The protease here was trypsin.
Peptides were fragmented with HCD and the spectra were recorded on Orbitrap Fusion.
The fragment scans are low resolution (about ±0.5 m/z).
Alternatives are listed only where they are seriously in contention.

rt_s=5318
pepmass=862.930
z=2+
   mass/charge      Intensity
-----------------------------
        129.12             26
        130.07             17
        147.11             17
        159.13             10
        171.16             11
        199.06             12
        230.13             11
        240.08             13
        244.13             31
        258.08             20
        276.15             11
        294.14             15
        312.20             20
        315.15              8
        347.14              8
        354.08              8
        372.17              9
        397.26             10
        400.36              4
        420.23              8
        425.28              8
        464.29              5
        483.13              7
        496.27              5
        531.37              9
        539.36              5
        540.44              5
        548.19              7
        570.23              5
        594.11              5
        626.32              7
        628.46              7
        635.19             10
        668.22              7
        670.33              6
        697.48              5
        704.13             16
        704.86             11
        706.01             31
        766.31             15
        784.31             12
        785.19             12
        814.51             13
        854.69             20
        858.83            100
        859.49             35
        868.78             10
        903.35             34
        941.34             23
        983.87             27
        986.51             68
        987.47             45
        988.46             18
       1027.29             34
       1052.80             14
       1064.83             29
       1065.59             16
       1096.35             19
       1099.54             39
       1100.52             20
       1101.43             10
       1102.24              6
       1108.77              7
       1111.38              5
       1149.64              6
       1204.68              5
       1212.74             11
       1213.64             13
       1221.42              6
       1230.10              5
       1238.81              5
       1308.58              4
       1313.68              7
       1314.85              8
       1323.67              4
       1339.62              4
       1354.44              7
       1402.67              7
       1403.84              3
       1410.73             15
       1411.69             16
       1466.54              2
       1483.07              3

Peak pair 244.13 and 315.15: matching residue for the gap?
The separation is 71.02, consistent with alanine (A) at residue mass 71.04.

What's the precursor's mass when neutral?
Neutral mass = 2 × (m/z − 1.00728) = 1723.845 Da.

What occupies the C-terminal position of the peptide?
Lysine (K).

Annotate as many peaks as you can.
129.12 y1-H2O, 147.11 y1, 159.13 immonium W, 244.13 b2, 315.15 b3, 420.23 y4, 496.27 b5-NH3, 531.37 y5-NH3, 548.19 y5, 626.32 b6, 706.01 y13 2+, 766.31 y7, 986.51 y9, 987.47 y9 M+1, 1099.54 y10, 1100.52 y10 M+1, 1149.64 a11, 1212.74 y11, 1313.68 y12, 1410.73 y13, 1411.69 y13 M+1

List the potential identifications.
{"GWAPTLIGYSMQGLCK": 0.99}

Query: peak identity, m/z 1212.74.
The ion at m/z 1212.74 is y11, corresponding to the last 11 residues (LIGYSMQGLCK), charge 1+.

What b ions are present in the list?
b2, b3 and b6.

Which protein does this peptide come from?
Solute carrier family 25 member 3 (Slc25a3, Q8VEM8), residues 117 to 132.